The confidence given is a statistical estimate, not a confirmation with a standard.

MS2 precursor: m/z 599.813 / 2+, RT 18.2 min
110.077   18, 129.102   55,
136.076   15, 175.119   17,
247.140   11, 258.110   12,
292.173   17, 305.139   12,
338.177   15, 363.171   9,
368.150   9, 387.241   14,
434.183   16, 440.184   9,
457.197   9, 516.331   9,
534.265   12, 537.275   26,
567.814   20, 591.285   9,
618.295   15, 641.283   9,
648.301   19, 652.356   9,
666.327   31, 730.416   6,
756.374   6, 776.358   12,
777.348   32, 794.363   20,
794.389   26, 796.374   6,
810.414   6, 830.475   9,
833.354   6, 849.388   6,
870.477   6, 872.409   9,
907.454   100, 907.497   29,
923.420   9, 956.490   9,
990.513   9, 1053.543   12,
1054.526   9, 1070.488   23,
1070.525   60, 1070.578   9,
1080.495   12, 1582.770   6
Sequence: KYLQEQAYR
P(correct): 99%
Other candidates: none found
Calculated mass: 1197.6142 Da; Bond coverage: 7 of 8; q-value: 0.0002; Source protein: F-actin-uncapping protein LRRC16A (Carmil1, Q6EDY6); Observed mass: 1197.611 Da
Peak labels: 136.076 (Imm-Y) | 175.119 (y1) | 258.110 (int QE) | 338.177 (y2) | 387.241 (b3-H2O) | 537.275 (y4) | 648.301 (y5-H2O) | 666.327 (y5) | 776.358 (y6-H2O) | 777.348 (y6-NH3) | 794.389 (y6) | 907.454 (y7) | 1070.525 (y8)

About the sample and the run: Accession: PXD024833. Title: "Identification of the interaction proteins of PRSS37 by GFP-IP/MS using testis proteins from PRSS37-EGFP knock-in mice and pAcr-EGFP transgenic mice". The sample was sourced from Mus musculus. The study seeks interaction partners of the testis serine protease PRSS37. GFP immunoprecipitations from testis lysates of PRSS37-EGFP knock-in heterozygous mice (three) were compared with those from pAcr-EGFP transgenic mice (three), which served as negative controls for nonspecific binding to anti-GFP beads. Proteolysis was carried out with trypsin. The instrument in this experiment was TripleTOF 5600.